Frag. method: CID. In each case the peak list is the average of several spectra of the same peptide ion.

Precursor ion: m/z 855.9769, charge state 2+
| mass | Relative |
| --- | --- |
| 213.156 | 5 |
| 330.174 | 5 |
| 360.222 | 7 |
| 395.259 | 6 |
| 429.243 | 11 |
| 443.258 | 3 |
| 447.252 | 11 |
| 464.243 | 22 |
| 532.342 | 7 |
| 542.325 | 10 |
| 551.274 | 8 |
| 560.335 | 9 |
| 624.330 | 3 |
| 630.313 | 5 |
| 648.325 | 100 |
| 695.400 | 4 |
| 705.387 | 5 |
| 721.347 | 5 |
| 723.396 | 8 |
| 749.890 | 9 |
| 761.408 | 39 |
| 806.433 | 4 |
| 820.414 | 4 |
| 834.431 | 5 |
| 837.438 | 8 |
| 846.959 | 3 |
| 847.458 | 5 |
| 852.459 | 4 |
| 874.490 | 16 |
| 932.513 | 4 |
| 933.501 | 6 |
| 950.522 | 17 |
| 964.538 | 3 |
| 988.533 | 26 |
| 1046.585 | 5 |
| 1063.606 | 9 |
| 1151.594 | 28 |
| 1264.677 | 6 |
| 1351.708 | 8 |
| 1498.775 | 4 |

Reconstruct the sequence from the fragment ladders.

Precursor m/z = 855.9769, charge = 2+, neutral mass = 1709.939 Da.

y series, C-terminal end first, starting from the mass of water plus a proton (19.018):
y? 464.243: +445.225 = a gap of unknown composition
y? 551.274: +87.031 = S
y? 648.325: +97.051 = P
y? 761.408: +113.083 = L/I
y? 874.490: +113.082 = L/I
y? 988.533: +114.043 = N
y? 1151.594: +163.061 = Y
y? 1264.677: +113.083 = L/I
y? 1351.708: +87.031 = S
y? 1498.775: +147.067 = F
Remaining mass between the last y ion and MH+: 212.17 = a gap consistent with L/I + V

b fragments, read from the N-terminus, starting with one proton (1.007):
b2 213.156: +212.149 = a gap consistent with L/I + V
b3 360.222: +147.066 = F
b4 447.252: +87.030 = S
b5 560.335: +113.083 = L/I
b6 723.396: +163.061 = Y
b7 837.438: +114.042 = N
b8 950.522: +113.084 = L/I
b9 1063.606: +113.084 = L/I

So far the sequence reads (212.149 Da)FSLYNLLPS(445.225 Da), with masses in place of the unread parts. Read L as L or I.

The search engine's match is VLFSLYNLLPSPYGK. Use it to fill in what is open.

- VL: calculated 212.152, observed 212.149
- PYGK: calculated 445.233, observed 445.225
Peptide mass: 1709.939 Da (calculated).

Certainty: 99%
Fragment matches: 213.156 is b2, 360.222 is b3, 429.243 is b4-H2O, 447.252 is b4, 464.243 is y4, 532.342 is a5, 542.325 is b5-H2O, 551.274 is y5, 560.335 is b5, 624.330 is y11-NH3++, 630.313 is y6-H2O, 648.325 is y6, 695.400 is a6, 705.387 is b6-H2O, 723.396 is b6, 749.890 is y13++, 761.408 is y7, 806.433 is y14++, 820.414 is b7-NH3, 837.438 is b7, 846.959 is parent-H2O++, 847.458 is parent-NH3++, 874.490 is y8, 932.513 is b8-H2O, 933.501 is b8-NH3, 950.522 is b8, 988.533 is y9, 1046.585 is b9-NH3, 1063.606 is b9, 1151.594 is y10, 1264.677 is y11, 1351.708 is y12, 1498.775 is y13